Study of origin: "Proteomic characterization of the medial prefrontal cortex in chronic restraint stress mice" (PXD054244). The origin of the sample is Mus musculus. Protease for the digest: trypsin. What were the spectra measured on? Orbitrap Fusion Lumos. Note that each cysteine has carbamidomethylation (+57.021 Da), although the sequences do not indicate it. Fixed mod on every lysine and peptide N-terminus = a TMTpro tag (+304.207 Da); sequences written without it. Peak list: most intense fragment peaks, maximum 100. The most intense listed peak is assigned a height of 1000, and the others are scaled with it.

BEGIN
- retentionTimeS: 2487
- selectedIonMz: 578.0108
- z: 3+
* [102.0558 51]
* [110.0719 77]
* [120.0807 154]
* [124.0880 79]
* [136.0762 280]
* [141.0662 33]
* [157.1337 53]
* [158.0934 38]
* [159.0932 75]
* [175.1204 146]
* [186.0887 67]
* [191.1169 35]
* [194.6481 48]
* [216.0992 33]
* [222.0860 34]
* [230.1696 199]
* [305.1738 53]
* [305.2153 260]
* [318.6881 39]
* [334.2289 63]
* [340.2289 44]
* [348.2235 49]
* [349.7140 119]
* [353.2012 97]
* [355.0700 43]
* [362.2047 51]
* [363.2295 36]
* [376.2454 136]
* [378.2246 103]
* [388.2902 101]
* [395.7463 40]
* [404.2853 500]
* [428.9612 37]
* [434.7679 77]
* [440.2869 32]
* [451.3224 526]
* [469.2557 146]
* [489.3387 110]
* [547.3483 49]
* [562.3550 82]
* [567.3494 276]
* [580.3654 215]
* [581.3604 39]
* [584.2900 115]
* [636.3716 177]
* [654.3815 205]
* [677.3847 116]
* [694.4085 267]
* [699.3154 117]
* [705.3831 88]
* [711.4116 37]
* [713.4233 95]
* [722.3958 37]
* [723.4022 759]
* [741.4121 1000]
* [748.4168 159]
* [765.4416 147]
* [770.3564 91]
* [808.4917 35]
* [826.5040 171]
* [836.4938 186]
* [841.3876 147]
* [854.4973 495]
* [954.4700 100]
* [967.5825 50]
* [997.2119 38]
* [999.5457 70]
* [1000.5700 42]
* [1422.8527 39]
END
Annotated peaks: 451.3224 y1; 580.3654 y2; 694.4085 y3; 765.4416 y4; 404.2853 b1; 567.3494 b2; 654.3815 b3; 741.4121 b4; 854.4973 b5; 967.5825 b6; 562.3550 y2-H2O; 677.3847 y3-NH3; 748.4168 y4-NH3; 636.3716 b3-H2O; 723.4022 b4-H2O; 836.4938 b5-H2O; 713.4233 a4; 826.5040 a5; 158.0934 int AN-CO; 186.0887 int AN; 102.0558 E immonium; 136.0762 Y immonium; 305.2153 cleaved tag
Top candidate: VYSSLLANEK, confident
Modifications: only the fixed ones; Chemical formula: C66[13C]14H132N14[15N]4O23; Theoretical neutral mass: 1731.0064 Da; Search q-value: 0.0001; Protein's organism: Mus musculus; Stretches of unproven order: none